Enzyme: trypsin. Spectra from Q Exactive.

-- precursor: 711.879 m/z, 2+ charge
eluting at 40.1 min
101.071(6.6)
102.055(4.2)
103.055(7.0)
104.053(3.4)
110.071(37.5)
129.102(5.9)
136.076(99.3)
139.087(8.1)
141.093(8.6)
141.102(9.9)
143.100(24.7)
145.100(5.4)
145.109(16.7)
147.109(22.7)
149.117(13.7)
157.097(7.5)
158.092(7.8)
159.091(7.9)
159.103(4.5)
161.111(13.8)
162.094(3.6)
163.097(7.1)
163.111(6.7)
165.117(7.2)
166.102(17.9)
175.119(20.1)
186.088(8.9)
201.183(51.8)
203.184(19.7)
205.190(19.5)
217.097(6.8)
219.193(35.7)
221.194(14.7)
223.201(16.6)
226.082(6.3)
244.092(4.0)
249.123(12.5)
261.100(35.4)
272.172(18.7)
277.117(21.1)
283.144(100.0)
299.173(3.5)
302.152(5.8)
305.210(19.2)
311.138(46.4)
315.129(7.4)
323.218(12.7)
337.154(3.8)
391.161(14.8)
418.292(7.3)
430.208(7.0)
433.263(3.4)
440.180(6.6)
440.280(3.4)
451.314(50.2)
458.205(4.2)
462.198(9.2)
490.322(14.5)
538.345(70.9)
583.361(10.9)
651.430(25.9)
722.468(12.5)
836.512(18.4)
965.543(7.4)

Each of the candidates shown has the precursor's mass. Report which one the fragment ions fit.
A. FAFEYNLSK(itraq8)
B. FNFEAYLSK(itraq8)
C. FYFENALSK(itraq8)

FYFENALSK(itraq8), labeled C. Ion types: b and y; matched: 3 for A, 3 for B and 8 for C.

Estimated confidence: almost certain
Marked peaks: imm E (102.055), imm Y (136.076), a2 (283.144), tag ion (305.210), b2 (311.138), ENA internal (315.129), FEN internal (391.161), a3 (430.208), YFE internal (440.180), y1 (451.314), b3 (458.205), FENA internal (462.198), y2 (538.345), y3 (651.430), y4 (722.468), y5 (836.512), y6 (965.543)